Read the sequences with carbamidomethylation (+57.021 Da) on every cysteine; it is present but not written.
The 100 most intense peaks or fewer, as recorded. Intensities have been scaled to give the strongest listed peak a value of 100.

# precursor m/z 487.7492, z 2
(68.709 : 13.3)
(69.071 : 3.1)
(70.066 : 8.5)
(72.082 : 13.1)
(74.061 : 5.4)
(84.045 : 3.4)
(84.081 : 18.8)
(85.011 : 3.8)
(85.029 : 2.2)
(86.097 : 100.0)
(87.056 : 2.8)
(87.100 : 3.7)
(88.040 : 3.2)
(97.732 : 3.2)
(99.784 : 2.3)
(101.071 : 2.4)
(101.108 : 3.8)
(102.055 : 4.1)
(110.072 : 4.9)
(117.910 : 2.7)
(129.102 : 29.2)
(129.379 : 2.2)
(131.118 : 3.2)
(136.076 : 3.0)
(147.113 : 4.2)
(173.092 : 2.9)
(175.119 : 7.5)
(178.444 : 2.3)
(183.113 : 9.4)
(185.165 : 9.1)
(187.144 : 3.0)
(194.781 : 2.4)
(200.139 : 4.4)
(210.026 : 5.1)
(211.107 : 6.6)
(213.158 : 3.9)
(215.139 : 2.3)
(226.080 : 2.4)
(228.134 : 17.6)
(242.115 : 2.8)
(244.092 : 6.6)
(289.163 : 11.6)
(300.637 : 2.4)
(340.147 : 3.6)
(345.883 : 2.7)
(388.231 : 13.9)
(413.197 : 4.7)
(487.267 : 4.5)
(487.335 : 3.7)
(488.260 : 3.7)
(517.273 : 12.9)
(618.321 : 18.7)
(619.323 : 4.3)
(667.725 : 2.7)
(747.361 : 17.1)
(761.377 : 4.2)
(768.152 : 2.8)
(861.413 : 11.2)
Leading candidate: INETEVGGR, probability 99%
Modifications: none; Molecular formula: C39H67N13O16; Measured neutral mass: 973.484 Da
Explained peaks:
| m/z | ion |
|---|---|
| 72.082 | imm(V) |
| 74.061 | imm(T) |
| 84.045 | imm(E-18) |
| 86.097 | imm(L/I) |
| 87.056 | imm(N) |
| 87.100 | imm(L/I) iso1 |
| 102.055 | imm(E) |
| 175.119 | y1 |
| 200.139 | a2 |
| 211.107 | b2-17 |
| 226.080 | internal NE-18 |
| 228.134 | b2 |
| 244.092 | internal NE |
| 289.163 | y3 |
| 340.147 | b3-17 |
| 388.231 | y4 |
| 517.273 | y5 |
| 618.321 | y6 |
| 619.323 | y6 iso1 |
| 747.361 | y7 |
| 861.413 | y8 |

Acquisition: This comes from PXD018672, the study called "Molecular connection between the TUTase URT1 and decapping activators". This one is from Arabidopsis thaliana. Arabidopsis plants expressing tagged URT1 or a mutant form (m1URT1) were used for immunoprecipitation with formaldehyde crosslinking, followed by LC-MS/MS to find URT1 interacting proteins. Tagged-URT1 pull-downs were compared with control pull-downs from Col-0 or GFP-only plants. Proteins were proteolysed with trypsin.